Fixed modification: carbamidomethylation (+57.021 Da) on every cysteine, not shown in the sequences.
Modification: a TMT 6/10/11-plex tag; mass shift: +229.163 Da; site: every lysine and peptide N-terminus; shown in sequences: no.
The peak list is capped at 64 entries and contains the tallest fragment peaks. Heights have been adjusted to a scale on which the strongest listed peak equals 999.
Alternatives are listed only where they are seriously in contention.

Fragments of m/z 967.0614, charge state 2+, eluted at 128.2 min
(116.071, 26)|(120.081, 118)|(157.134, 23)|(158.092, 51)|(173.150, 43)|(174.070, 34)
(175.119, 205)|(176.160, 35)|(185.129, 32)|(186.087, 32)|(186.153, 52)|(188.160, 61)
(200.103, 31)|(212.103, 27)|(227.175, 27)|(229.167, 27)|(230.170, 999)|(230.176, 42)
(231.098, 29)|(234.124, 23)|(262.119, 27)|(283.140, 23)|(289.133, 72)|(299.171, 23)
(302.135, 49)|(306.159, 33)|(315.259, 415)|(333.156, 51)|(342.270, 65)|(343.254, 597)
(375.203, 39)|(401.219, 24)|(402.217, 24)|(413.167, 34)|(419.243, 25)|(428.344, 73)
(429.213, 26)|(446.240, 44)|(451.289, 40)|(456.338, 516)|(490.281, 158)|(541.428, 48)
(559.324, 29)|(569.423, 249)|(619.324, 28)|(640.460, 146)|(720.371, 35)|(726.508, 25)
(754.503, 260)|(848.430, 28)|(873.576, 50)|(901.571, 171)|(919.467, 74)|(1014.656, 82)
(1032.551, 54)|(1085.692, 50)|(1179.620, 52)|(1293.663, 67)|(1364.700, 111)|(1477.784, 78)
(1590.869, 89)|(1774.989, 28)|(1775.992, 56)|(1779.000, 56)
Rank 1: ILLANFLAQTEALMR [near certain]
Modified residues: only the fixed ones | Calculated mass: 1932.1069 Da | Error: +0.7 ppm | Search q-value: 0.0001 | Source protein: Glucose-6-phosphate isomerase (GPI, P06744) | Species: Homo sapiens | Stretches of unproven order: none
Peak annotations: y1 (175.12); y2 (306.16); y3 (419.24); y4 (490.28); y5 (619.32); y6 (720.37); y7 (848.43); y8 (919.47); y9 (1032.55); y10 (1179.62); y11 (1293.66); y12 (1364.70); y13 (1477.78); y14 (1590.87); b1 (343.25); b2 (456.34); b3 (569.42); b4 (640.46); b5 (754.50); b6 (901.57); b7 (1014.66); b8 (1085.69); y1-NH3 (158.09); y2-NH3 (289.13); y3-NH3 (402.22); a1 (315.26); a2 (428.34); a3 (541.43); a5 (726.51); a6 (873.58); int LA-CO (157.13); int LA (185.13); int AN (186.09); int AQ (200.10); int LL (227.18); int TE (231.10); int NF-CO (234.12); int NF (262.12); int LAN (299.17); int TEA (302.14); int ANF (333.16); int NFL (375.20); int LANF (446.24); imm(F) (120.08); whole tag (230.17)

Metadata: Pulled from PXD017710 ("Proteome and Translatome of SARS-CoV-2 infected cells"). Derived from Homo sapiens. Sample conditions: run type: fraction series; material: cells; fraction: 8. Proteolytic enzyme: trypsin. For these measurements the instrument was Q Exactive HF and fragmentation was done by HCD.